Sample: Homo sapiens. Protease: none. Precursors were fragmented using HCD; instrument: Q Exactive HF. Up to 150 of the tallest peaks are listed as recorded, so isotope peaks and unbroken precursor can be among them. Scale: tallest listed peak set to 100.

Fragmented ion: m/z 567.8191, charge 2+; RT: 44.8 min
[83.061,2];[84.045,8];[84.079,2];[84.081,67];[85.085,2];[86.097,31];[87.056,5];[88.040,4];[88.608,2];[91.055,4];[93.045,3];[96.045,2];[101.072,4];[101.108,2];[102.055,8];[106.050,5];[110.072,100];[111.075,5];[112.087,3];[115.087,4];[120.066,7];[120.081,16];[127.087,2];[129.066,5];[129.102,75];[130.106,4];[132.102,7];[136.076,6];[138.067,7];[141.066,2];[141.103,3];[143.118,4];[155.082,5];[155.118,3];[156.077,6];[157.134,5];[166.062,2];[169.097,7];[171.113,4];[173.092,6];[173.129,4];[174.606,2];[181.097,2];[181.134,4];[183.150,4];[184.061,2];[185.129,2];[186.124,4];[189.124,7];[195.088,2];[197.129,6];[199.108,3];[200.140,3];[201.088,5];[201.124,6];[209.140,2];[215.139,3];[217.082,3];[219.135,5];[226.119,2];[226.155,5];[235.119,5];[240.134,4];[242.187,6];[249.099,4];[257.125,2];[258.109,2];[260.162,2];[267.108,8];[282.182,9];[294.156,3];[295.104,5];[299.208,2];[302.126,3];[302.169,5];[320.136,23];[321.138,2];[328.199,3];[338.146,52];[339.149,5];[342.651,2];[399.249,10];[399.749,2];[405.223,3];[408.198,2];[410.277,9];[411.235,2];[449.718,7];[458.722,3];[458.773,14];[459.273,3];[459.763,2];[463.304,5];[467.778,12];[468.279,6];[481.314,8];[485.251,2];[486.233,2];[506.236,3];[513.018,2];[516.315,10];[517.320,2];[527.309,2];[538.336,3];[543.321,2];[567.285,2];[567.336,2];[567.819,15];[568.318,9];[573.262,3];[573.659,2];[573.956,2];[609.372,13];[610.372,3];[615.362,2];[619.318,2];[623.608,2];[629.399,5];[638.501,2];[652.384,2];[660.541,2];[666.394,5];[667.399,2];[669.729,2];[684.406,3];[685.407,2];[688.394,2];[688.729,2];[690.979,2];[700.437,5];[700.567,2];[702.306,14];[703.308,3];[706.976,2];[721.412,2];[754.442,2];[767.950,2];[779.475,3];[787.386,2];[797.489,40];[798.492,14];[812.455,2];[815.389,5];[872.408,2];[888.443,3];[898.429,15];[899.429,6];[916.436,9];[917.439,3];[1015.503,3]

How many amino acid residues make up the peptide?
12 residues long.

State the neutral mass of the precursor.
Subtract 1.00728 from the m/z and multiply the result by 2: 1133.624 Da.

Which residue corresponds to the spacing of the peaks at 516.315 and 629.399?
The observed gap, 113.084, agrees with the residue mass of leucine or isoleucine (L/I), 113.084.

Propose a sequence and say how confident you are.
AEHPALKAGAGL
P(correct): 99%

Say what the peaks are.
- E-H2O immonium, 84.045
- K-NH3 immonium, 84.081
- K-NH3 immonium 13C, 85.085
- L/I immonium, 86.097
- K immonium, 101.108
- E immonium, 102.055
- H immonium, 110.072
- H immonium 13C, 111.075
- y1, 132.102
- y2-H2O, 171.113
- a2, 173.092
- y2, 189.124
- b2, 201.088
- internal-AGAG, 257.125
- y3, 260.162
- internal-PAL, 282.182
- b3-H2O, 320.136
- b3-H2O 13C, 321.138
- internal-KAGA, 328.199
- b3, 338.146
- b3 13C, 339.149
- y9^2, 399.249
- y9^2 13C, 399.749
- internal-PALK, 410.277
- y10^2, 467.778
- y10^2 13C, 468.279
- internal-PALKA, 481.314
- b5, 506.236
- y6, 516.315
- y6 13C, 517.320
- internal-PALKAG, 538.336
- precursor^2, 567.819
- precursor^2 13C, 568.318
- b6, 619.318
- y7, 629.399
- y8, 700.437
- y9, 797.489
- y9 13C, 798.492

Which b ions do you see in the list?
b2, b3, b5 and b6.

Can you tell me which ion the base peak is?
m/z 110.072: H immonium, the immonium ion of histidine.

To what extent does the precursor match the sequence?
The m/z calculates to 567.8169, so the error is +3.8 ppm.

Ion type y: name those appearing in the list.
y1, y2, y3, y6, y7, y8, y9 and y10.